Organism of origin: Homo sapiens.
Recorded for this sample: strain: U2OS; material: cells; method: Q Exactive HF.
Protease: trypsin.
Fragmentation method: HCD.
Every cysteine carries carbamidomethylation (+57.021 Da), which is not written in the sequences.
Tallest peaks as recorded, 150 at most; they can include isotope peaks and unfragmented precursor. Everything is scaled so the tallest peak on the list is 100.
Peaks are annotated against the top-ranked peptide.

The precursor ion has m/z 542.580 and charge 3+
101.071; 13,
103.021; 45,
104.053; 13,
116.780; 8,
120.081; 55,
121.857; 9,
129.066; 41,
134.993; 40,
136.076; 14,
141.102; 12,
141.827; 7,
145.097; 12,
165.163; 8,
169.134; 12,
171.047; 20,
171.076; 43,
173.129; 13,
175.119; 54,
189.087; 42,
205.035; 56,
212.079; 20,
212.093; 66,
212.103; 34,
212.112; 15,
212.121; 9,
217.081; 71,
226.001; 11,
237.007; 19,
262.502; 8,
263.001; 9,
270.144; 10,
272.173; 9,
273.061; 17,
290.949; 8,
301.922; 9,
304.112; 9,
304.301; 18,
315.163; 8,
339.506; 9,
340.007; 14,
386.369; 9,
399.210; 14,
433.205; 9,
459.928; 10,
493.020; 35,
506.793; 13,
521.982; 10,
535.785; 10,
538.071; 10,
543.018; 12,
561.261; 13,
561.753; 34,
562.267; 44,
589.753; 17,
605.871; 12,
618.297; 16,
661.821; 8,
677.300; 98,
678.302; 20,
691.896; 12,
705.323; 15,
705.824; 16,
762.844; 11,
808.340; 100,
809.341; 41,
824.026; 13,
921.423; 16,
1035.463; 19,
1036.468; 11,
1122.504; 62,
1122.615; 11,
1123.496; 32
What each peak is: {"175.119": "y1 +R", "399.210": "y3 +SH", "562.267": "y4 +Y", "677.300": "y5 +D", "808.340": "y6 +M", "921.423": "y7 +L", "1035.463": "y8 +N", "1122.504": "y9 +S", "561.753": "y9++", "618.297": "y10++ +I", "661.821": "y11++ +S", "705.323": "y12++ +S", "762.844": "y13++ +D", "217.081": "b2 +TD", "304.112": "b3 +S", "189.087": "a2", "315.163": "int ISN", "104.053": "immonium M", "136.076": "immonium Y", "678.302": "y5 isotope", "705.824": "y12++ isotope", "809.341": "y6 isotope", "1036.468": "y8 isotope"}
Candidate: TDSSISNLMDYSHR
Assignment confidence: 0.99
Mods: none; Formula: C66H104N20O26S; Calculated monoisotopic mass: 1624.7151 Da; Source protein: E3 ubiquitin-protein ligase MARCHF7 (MARCHF7, Q9H992); Measured neutral mass: 1624.718 Da